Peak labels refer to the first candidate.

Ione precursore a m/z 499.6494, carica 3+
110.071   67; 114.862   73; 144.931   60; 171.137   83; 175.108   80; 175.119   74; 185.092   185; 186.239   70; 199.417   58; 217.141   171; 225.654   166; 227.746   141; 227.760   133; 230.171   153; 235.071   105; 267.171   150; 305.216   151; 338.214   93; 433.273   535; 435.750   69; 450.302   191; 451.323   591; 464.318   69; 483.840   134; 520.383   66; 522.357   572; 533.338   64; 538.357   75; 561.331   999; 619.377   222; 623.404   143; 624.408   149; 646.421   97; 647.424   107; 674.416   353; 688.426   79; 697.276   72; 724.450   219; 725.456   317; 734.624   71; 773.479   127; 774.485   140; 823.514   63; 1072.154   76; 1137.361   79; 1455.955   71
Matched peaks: {"561.331": "b2", "451.323": "y1", "522.357": "y2", "433.273": "b1", "674.416": "b3", "724.450": "y4", "305.216": "whole tag", "623.404": "y3", "773.479": "b4", "646.421": "a3", "533.338": "a2", "823.514": "y5"}
Top hit: [+304.2071]-QQLVTTAK[+304.2071], probability 99%
Chemical formula: C54[13C]14H119N13[15N]4O19; Monoisotopic mass: 1495.9219 Da; Precursor error: +3.0 ppm; Share of listed intensity explained: 50%; Source protein: Probable helicase with zinc finger domain (HELZ, P42694); Residues: 397-404; Species: Homo sapiens; Precursor neutral mass: 1495.926 Da

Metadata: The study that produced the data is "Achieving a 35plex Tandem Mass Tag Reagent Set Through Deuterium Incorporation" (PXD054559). This sample is of Homo sapiens origin. Sample conditions: material: cells. The digest was prepared with trypsin. Fragmentation | HCD.